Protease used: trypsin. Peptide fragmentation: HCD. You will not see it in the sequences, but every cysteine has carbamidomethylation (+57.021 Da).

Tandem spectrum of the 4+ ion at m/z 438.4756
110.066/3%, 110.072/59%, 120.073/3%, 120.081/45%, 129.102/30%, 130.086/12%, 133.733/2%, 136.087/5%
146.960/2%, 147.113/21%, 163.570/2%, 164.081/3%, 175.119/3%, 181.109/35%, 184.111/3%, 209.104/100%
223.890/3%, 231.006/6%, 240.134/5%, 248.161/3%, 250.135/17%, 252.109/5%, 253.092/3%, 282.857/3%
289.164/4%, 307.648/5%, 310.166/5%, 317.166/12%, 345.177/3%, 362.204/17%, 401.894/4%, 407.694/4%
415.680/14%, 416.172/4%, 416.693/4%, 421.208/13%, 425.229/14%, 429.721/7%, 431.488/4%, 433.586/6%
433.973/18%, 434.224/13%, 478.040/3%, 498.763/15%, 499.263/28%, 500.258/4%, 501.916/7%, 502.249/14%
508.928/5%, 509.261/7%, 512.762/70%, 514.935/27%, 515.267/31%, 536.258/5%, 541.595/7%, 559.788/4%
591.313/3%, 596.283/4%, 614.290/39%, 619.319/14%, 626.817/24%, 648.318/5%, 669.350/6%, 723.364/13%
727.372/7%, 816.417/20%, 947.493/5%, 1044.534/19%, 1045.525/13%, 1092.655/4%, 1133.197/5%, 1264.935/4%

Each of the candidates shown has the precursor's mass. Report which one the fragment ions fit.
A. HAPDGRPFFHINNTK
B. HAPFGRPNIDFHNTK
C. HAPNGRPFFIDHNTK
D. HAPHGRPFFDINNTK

Result: C, HAPNGRPFFIDHNTK.

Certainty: 0.99
Assignments: 110.07 (imm(H)); 120.08 (imm(F)); 129.10 (y1-H2O+); 130.09 (y1-NH3+); 147.11 (y1+); 181.11 (a2+); 209.10 (b2+); 248.16 (y2+); 250.14 (y4++); 252.11 (HN internal); 253.09 (DH internal); 307.65 (y5++); 317.17 (b6++); 345.18 (y3-NH3+); 362.20 (y3+); 425.23 (PNGR internal); 433.97 (p-H2O++++); 434.22 (p-NH3++++); 499.26 (y4+); 501.92 (b13+++); 502.25 (y8-H2O++); 512.76 (b9++); 514.94 (y13+++); 515.27 (y13+++ isotope); 559.79 (y9++); 596.28 (y5-H2O+); 614.29 (y5+); 626.82 (b11++); 669.35 (PNGRPF internal); 723.36 (y12++); 727.37 (y6+)